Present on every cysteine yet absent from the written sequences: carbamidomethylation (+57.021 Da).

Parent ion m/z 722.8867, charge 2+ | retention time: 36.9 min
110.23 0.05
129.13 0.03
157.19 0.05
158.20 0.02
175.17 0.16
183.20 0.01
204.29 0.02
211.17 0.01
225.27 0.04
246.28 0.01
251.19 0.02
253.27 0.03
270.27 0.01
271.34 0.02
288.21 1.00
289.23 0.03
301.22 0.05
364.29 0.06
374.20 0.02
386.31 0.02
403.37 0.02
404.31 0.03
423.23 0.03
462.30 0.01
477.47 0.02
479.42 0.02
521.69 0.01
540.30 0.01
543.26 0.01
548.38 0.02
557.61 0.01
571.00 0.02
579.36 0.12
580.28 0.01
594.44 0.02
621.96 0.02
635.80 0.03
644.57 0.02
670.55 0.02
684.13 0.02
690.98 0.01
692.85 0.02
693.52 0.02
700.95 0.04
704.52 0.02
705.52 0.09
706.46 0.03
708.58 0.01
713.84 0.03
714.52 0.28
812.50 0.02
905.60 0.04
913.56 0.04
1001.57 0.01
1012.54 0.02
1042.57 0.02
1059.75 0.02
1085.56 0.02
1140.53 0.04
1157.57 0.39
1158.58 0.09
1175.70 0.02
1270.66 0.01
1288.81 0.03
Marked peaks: 110.23: imm(H), 129.13: a1, 157.19: y1-H2O, 175.17: y1, 253.27: b2-NH3, 271.34: y2-NH3, 288.21: y2, 579.36: b10^2 or y10-H2O^2, 812.50: y7, 905.60: b8, 913.56: y8, 1042.57: b9, 1140.53: b10-NH3, 1157.57: b10, 1158.58: b10+i, 1175.70: y10, 1288.81: y11
Possible peptides:
1. RIYVTGSQHDIR, probability 99%
Modified residues: none
Elemental formula: C62H101N21O19
Theoretical neutral mass: 1443.7583 Da
Error: +0.4 ppm
Explained intensity: 62%
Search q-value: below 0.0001
Order taken from the database: Y3-V4, G6-Q8

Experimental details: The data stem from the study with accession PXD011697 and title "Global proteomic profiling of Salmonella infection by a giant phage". Organism(s): Salmonella phage SPN3US. The proteins were cleaved with trypsin. Instrument: Orbitrap Fusion Lumos. Fragment m/z values are accurate only to about 0.5.